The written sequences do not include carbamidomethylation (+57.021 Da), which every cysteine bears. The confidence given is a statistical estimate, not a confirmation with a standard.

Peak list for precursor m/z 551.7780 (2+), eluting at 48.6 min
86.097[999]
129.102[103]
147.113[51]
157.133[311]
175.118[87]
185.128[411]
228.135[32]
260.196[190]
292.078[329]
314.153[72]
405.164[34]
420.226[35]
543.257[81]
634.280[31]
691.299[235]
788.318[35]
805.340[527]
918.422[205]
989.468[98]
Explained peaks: imm(L/I) = 86.097 | y7+ = 805.340 | b2+ = 185.128 | a2+ = 157.133 | y6+ = 691.299 | y8+ = 918.422 | y9+ = 989.468 | y1+ = 175.118 | p-NH3++ = 543.257 | y7-NH3+ = 788.318 | internal IN = 228.135 | y5+ = 634.280
Peptide call: IAINGSQEDR (prob. 99%)
Theoretical neutral mass: 1101.5415 Da; Error: -0.0 ppm; Source protein: Sulphite reductase hemoprotein, beta subunit (cysI, Q88KB9); Taxon: Pseudomonas putida; Order taken from the database: S6-D9

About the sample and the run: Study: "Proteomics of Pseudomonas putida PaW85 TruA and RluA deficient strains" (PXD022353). Organism: Pseudomonas putida KT2440. Experimental condition: strain: PaW85 (KT2440 isogenic); material: whole cells; genotype: wild type; medium: M9 glucose + casamino acids; time: mid-log phase. Proteins were subjected to digestion with trypsin. Instrument of acquisition: LTQ Orbitrap XL.